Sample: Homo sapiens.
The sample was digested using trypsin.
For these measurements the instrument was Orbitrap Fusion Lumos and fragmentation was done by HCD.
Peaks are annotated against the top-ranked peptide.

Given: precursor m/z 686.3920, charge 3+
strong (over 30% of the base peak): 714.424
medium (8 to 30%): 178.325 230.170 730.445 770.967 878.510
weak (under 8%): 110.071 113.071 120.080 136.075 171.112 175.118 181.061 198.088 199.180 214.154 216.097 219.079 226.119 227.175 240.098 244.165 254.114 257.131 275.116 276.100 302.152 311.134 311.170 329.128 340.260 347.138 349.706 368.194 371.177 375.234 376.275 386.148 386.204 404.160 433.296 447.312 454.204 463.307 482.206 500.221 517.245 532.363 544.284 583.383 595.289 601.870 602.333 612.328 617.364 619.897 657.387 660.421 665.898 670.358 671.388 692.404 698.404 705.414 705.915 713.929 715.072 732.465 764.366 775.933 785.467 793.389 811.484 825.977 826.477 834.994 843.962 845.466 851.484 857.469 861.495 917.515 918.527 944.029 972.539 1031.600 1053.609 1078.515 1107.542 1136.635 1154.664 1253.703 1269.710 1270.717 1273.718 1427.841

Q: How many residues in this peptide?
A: Residues: 16.

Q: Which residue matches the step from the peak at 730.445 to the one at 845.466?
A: Taking the difference yields 115.021, in agreement with aspartate (D), residue mass 115.027.

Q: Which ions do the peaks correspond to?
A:
175.118: y1 +R
375.234: y3 +TV
617.364: y5 +LE
730.445: y6 +L
845.466: y7 +D
601.870: y8^2 +K[+229.1629]
665.898: y9^2 +Q
1427.841: y10 +P
714.424: y10^2
770.967: y11^2 +I
834.994: y12^2 +Q
878.510: y13^2 +S
944.029: y14^2 +M
972.539: y15^2 +G
171.112: b2 +LG
302.152: b3 +M
517.245: b5 +SQ
657.387: y9-NH3^2
705.414: y10-H2O^2
705.915: y10-NH3^2
826.477: y12-NH3^2
371.177: b4-H2O
500.221: b5-NH3
198.088: int SQ-H2O
199.180: int LL-CO
216.097: int SQ
219.079: int MS
226.119: int PQ
227.175: int LL
276.100: int GMS
329.128: int MSQ-H2O
347.138: int MSQ
404.160: int GMSQ
698.404: int PQK[+229.1629]D
811.484: int PQK[+229.1629]DL
230.170: intact tag

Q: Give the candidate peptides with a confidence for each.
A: LGMSQIPQK[+229.1629]DLLETVR 0.99